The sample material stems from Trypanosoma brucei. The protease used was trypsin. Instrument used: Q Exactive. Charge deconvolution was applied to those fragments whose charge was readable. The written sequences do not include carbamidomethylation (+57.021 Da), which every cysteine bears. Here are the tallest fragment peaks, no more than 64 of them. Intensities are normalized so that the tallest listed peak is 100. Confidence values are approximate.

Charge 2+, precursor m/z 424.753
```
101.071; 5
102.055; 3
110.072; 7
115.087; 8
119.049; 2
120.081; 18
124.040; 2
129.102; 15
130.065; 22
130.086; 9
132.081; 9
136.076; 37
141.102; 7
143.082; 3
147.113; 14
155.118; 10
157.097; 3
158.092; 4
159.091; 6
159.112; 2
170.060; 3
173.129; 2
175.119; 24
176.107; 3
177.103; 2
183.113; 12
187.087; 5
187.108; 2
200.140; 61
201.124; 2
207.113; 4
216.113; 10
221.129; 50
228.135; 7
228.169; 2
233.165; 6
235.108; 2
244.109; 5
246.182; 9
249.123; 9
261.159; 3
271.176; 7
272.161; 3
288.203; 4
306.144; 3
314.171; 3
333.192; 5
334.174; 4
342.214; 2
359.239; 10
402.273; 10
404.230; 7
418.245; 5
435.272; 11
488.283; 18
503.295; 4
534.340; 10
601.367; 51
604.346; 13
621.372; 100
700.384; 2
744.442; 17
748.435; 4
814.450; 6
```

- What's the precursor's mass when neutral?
  It comes to 847.491 Da, via (m/z − 1.00728) × 2.

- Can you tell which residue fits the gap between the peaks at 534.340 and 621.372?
  The residue mass of serine (S) is 87.032, which matches the gap of 87.032.

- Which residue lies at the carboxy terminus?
  Arginine [R].

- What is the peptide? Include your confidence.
  * NISVFLR (confident, 99%)

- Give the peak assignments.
  621.372 → y5
200.140 → a2
175.119 → y1
120.081 → Imm-F
604.346 → y5-NH3
435.272 → y3
534.340 → y4
271.176 → y2-NH3
228.135 → b2
418.245 → y3-NH3
334.174 → internal SVF
288.203 → y2
158.092 → y1-NH3

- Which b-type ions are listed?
  b2.